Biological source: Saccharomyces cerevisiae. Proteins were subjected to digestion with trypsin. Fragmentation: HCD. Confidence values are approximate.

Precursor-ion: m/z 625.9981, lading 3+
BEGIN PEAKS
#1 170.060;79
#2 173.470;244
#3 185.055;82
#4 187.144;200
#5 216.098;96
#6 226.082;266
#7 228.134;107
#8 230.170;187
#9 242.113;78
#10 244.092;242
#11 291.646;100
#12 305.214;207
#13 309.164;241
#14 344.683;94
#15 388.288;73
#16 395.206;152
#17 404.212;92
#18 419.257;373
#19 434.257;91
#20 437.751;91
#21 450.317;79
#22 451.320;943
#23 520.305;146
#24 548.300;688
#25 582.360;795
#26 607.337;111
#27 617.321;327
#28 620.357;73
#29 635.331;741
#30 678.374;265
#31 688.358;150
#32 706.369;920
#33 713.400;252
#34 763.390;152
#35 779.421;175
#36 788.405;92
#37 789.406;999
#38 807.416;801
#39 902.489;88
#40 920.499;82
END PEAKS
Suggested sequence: [+304.2054]-NESATINEMMK[+304.2054]
Posterior probability: 99%
Modifications: an iTRAQ 8-plex tag on the N-terminus and an iTRAQ 8-plex tag on K11 | Precursor error: +1.8 ppm | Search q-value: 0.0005 | From protein: Fatty acid synthase subunit alpha (FAS2, P19097) | Position in protein: 1552-1562 | Neutral mass: 1874.972 Da | Residues the ladder does not order: N7-E8
Ion assignments:
mz,ion
451.320,y1
582.360,y2
713.400,y3
419.257,b1
548.300,b2
635.331,b3
706.369,b4
807.416,b5
920.499,b6
617.321,b3-H2O
688.358,b4-H2O
789.406,b5-H2O
902.489,b6-H2O
520.305,a2
607.337,a3
678.374,a4
779.421,a5
216.098,internal NE-CO
226.082,internal NE-H2O
228.134,internal IN
244.092,internal NE
305.214,intact tag